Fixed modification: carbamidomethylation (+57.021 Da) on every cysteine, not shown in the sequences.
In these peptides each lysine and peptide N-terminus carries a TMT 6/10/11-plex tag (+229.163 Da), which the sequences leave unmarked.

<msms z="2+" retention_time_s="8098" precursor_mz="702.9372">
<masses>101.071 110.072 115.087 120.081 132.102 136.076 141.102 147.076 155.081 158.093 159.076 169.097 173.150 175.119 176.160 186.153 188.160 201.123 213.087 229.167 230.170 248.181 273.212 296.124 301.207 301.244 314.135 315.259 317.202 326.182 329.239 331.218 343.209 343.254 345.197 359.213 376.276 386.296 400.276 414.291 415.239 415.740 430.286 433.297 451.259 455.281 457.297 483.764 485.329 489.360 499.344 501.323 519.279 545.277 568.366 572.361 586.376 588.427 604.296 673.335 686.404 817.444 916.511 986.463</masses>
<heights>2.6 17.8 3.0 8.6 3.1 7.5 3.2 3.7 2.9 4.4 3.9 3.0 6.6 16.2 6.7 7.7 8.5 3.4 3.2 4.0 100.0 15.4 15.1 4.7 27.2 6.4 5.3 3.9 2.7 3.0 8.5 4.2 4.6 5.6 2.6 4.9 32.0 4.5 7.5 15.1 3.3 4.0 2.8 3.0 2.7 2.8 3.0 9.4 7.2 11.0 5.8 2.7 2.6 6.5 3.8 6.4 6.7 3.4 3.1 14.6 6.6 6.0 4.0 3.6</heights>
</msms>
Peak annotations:
376.276	y1+
489.360	y2+
588.427	y3+
301.207	b1+
414.291	b2+
485.329	b3+
572.361	b4+
686.404	b5+
817.444	b6+
916.511	b7+
273.212	a1+
386.296	a2+
230.170	intact tag
Proposed sequence: ALASNMVLK
Certainty: very high
Modified residues: only the fixed ones
Monoisotopic mass: 1403.8576 Da
Mass error: +1.6 ppm
Cleavages seen: 8 of 8
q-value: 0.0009
Protein: Uncharacterized protein (EHUX00137_LOCUS28371, A0A7S3SX66)
Location: 116-124
Organism: Emiliania huxleyi
Order taken from the database: none

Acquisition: The sample comes from Emiliania huxleyi. enzyme=trypsin. Instrument: Q Exactive HF (fragmentation by HCD).